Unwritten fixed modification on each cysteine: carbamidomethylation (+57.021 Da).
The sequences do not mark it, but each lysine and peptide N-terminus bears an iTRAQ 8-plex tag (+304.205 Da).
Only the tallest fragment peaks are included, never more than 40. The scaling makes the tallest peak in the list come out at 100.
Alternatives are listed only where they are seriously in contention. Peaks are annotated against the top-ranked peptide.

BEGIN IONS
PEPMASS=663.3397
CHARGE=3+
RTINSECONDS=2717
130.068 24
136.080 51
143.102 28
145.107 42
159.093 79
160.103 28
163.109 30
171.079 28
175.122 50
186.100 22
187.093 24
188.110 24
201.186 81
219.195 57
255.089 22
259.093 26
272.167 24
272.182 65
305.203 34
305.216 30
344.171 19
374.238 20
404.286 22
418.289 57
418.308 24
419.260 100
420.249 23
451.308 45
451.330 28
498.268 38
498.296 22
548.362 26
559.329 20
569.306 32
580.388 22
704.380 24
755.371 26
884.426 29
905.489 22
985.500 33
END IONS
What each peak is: 175.122 = y1 +R, 272.167 = y2 +P, 498.268 = y4 +PE, 569.306 = y5 +A, 755.371 = y6 +W, 884.426 = y7 +E, 419.260 = b1 +N, 704.380 = b4 +PTS, 498.296 = b2-18, 159.093 = immonium W
Possible identities:
#1 NPTSWLTEWAPEPR: 99%
PTMs: only the fixed ones; Chemical formula: C84[13C]7H134N23[15N]O26; Error: -6.7 ppm; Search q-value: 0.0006; From protein: Calcium permeable stress-gated cation channel (Ahy_B01g056064, A0A445AY15); Species: Arachis hypogaea; Residues whose order the peaks leave open: P2-S4, W5-T7, P11-E12

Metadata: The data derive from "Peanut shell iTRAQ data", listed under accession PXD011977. Sampled organism(s): Arachis hypogaea. The sample: run type: fraction series; material: shell; extract: high-pH reversed-phase peptide fraction; itraq channels: mixed treatment conditions. Proteolytic enzyme: trypsin. Tandem mass spectra were obtained on TripleTOF 5600.